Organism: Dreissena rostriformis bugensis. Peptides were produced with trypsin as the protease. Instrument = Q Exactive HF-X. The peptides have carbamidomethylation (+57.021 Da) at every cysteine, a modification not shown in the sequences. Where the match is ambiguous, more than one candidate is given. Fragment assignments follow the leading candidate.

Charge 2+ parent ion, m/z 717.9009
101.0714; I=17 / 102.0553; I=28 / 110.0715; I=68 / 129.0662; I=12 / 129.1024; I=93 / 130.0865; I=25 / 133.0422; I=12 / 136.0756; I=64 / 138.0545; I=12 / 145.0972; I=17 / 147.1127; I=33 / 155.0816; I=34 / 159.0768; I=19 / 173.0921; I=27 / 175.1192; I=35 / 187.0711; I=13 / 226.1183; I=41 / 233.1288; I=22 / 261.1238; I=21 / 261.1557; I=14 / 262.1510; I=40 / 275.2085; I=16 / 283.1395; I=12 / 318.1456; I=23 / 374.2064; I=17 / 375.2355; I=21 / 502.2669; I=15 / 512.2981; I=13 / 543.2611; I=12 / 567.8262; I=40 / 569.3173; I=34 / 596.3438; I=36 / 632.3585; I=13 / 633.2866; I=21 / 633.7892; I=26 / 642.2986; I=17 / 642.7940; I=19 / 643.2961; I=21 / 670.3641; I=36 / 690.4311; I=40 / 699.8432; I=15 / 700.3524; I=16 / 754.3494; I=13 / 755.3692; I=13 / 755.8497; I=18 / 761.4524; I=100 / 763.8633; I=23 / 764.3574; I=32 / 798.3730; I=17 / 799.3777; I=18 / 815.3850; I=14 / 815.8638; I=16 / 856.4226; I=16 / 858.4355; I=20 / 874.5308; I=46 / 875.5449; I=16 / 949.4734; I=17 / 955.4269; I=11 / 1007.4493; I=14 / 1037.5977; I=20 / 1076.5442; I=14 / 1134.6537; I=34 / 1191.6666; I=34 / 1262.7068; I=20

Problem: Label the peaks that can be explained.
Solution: y1 +K (147.11), y2 +K (275.21), y7 (761.45), y8 +I (874.53), y9 +Y (1037.60), y10 +P (1134.65), y10²⁺ (567.83), y11 +G (1191.67), y11²⁺ (596.34), y12 +A (1262.71), b2 +AT (173.09), y1-H2O (129.10), y1-NH3 (130.09), b2-H2O (155.08), b3-H2O (226.12), b4-H2O (283.14), b6-H2O (543.26), a2 (145.10), internal-GPY (318.15), internal-PYI (374.21), Imm-Q (101.07), Imm-Y (136.08)

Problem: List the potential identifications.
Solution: ATAGPYIASQTVKK
Certainty: 99%

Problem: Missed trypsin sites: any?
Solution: The chain stayed uncut after K13, which makes 1.

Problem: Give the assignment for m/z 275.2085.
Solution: Identity of m/z 275.2085: y2 - the last 2 residues (KK), charge 1+.

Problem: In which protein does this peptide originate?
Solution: Proteasome subunit beta (DPMN_171517, A0A9D4DZV2, Dreissena polymorpha), residues 69 to 82; it is shared, with other genes numbering 1.